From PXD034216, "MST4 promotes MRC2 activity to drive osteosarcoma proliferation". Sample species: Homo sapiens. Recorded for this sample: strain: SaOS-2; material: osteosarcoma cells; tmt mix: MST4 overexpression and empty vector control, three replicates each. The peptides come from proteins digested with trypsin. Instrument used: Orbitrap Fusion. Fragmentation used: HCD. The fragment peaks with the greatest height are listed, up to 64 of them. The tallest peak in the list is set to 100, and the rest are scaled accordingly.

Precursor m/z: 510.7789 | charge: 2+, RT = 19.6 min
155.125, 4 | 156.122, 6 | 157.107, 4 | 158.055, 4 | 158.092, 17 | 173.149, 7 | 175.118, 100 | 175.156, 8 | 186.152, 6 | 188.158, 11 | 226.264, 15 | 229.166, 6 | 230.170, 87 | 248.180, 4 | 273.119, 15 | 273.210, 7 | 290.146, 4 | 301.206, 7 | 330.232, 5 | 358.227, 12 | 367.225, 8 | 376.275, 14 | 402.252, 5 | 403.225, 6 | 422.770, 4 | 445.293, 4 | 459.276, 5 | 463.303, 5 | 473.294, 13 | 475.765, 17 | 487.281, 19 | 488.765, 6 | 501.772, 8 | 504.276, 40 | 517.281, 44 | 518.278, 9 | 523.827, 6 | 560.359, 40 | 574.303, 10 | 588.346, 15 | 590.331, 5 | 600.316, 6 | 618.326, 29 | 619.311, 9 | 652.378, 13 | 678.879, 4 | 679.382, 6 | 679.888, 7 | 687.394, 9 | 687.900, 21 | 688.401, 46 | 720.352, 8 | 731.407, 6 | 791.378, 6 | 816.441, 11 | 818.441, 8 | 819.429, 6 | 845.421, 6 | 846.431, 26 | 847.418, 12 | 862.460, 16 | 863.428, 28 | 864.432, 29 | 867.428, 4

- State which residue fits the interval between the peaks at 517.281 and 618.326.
  The match is threonine (T): gap 101.045, residue mass 101.048.

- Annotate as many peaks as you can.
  {"175.118": "y1", "290.146": "y2", "403.225": "y3", "504.276": "y4", "619.311": "y5", "720.352": "y6", "301.206": "b1", "402.252": "b2", "517.281": "b3", "618.326": "b4", "731.407": "b5", "846.431": "b6", "157.107": "y1-H2O", "158.092": "y1-NH3", "273.119": "y2-NH3", "600.316": "b4-H2O", "273.210": "a1", "590.331": "a4", "818.441": "a6", "501.772": "parent-H2O^2", "230.170": "cleaved tag"}

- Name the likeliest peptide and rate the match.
  [TMT6plex]-ATDTLDR
Est. probability: 99%

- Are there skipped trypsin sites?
  No missed cleavages.

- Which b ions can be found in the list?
  b1, b2, b3, b4, b5 and b6.